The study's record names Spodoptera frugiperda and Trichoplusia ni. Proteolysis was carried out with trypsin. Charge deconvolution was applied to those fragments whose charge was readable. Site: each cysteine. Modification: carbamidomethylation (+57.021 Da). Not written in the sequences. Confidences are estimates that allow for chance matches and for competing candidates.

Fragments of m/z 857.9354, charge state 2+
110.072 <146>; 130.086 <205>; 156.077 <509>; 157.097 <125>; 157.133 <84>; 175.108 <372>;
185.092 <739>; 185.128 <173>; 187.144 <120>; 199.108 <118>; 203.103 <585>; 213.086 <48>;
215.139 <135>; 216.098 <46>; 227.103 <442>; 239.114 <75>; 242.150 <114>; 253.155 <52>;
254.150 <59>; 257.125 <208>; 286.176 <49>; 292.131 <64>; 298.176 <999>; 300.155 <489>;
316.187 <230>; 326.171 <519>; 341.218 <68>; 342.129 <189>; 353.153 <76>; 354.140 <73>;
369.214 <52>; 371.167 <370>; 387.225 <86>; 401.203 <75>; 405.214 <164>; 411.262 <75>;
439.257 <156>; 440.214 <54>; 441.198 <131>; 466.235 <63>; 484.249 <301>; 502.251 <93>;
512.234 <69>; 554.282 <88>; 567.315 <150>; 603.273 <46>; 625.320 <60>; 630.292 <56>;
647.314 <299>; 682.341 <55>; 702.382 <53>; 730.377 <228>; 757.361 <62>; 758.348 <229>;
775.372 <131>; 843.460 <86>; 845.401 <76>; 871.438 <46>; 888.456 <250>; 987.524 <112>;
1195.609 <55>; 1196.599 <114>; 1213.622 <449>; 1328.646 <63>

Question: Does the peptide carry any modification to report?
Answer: No, there is none to report.

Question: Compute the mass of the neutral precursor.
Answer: Mass (neutral) 1713.856 Da, computed as (m/z − 1.00728) × 2.

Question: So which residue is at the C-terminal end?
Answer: H = histidine.

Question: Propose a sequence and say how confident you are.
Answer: TTLADPEVIQYINTH, 99%

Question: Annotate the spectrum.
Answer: 298.176 [b3-H2O] | 185.092 [b2-H2O] | 203.103 [b2] | 326.171 [int. PEV] | 156.077 [y1] | 300.155 [int. LAD] | 1213.622 [y10] | 227.103 [int. PE] | 175.108 [a2] | 371.167 [y3] | 484.249 [y4] | 647.314 [y5] | 888.456 [y7] | 316.187 [b3] | 758.348 [y6-NH3] | 730.377 [int. PEVIQY] | 257.125 [y2] | 342.129 [int. DPE] | 185.128 [int. LA] | 405.214 [int. IQY] | 439.257 [int. PEVI] | 567.315 [int. PEVIQ] | 110.072 [H immonium] | 215.139 [int. TL] | 775.372 [y6] | 441.198 [int. DPEV] | 187.144 [int. TL-CO] | 199.108 [int. PE-CO] | 242.150 [int. IQ] | 1196.599 [y10-NH3] | 987.524 [y8] | 502.251 [b5] | 387.225 [b4] | 157.133 [int. LA-CO] | 353.153 [y3-H2O] | 239.114 [y2-H2O] | 401.203 [int. TLAD] | 354.140 [y3-NH3] | 341.218 [int. VIQ] | 292.131 [int. QY] | 1328.646 [y11] | 757.361 [y6-H2O] | 630.292 [y5-NH3] | 1195.609 [y10-H2O] | 369.214 [b4-H2O] | 286.176 [int. TLA] | 213.086 [int. DP] | 871.438 [y7-NH3] | 216.098 [int. NT]

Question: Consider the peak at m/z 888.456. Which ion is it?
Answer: The m/z 888.456 peak is y7, meaning the last 7 residues (IQYINTH), charge 1+.

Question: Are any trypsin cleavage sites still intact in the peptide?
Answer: There are none.

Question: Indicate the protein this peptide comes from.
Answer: FAS-associated factor 2 (LOC118271838, A0A9R0ELJ1, Spodoptera frugiperda), residues 191 to 205; it is shared, with other genes numbering 1.